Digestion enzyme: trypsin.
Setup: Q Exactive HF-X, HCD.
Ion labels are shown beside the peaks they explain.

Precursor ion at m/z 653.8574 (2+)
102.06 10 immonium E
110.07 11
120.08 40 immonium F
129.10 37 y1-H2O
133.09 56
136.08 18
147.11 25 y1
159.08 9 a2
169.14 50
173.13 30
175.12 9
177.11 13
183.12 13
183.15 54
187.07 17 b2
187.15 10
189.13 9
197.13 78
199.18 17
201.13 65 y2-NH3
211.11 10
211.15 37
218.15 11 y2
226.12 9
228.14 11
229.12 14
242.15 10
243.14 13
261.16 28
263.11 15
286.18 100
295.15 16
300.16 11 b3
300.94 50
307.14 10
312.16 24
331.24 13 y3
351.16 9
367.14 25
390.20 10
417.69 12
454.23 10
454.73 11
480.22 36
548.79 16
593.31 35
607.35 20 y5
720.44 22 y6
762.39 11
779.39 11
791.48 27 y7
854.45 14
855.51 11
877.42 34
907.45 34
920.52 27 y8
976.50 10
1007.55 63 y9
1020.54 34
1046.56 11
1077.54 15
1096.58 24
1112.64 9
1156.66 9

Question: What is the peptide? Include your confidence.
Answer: ADISEALFELAK (0.99)

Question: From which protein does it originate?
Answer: Asparagine--tRNA ligase (asnS, A0AB35G0Q0, Leuconostoc gelidum), residues 55 to 66 (other genes whose proteins hold it: 1).